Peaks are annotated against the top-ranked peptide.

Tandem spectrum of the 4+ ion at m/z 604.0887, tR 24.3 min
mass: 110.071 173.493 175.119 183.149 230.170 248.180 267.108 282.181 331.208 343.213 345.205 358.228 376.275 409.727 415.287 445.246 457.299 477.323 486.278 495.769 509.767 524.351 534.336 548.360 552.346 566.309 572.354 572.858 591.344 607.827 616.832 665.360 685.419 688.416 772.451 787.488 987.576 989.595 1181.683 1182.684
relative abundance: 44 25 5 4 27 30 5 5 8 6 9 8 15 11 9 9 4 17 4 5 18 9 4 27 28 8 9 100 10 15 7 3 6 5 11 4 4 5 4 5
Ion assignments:
376.275: y1+ +K[TMT6plex]
477.323: y2+ +T
548.360: y3+ +A
685.419: y4+ +H
343.213: y4++
772.451: y5+ +S
486.278: y7++ +AQ
1181.683: y9+ +PL
591.344: y9++
415.287: b2+ +K[TMT6plex]G
552.346: b3+ +H
345.205: b4++ +H
409.727: b5++ +E
445.246: b6++ +A
509.767: b7++ +E
566.309: b8++ +L
616.832: b9++ +T
665.360: b10++ +P
534.336: b3-H2O+
607.827: b9-H2O++
524.351: a3+
267.108: internal HE
282.181: internal PLA
110.071: imm. H
230.170: intact tag
1182.684: y9+ 13C
Proposed peptide: K[TMT6plex]GHHEAELTPLAQSHATK[TMT6plex]
Estimated confidence: 50%
Close rivals: [TMT6plex]-KGHHEAELTPLAQSHATK[TMT6plex], probability 50%
Same sequence; the site is what is uncertain.
Measured neutral mass: 2412.326 Da

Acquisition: Species of origin: Sus scrofa domesticus. Conditions of this sample: strain: Large White; material: myocardial tissue. Protein digestion was performed with trypsin. Fragment spectra were generated by HCD and measured on Orbitrap Fusion.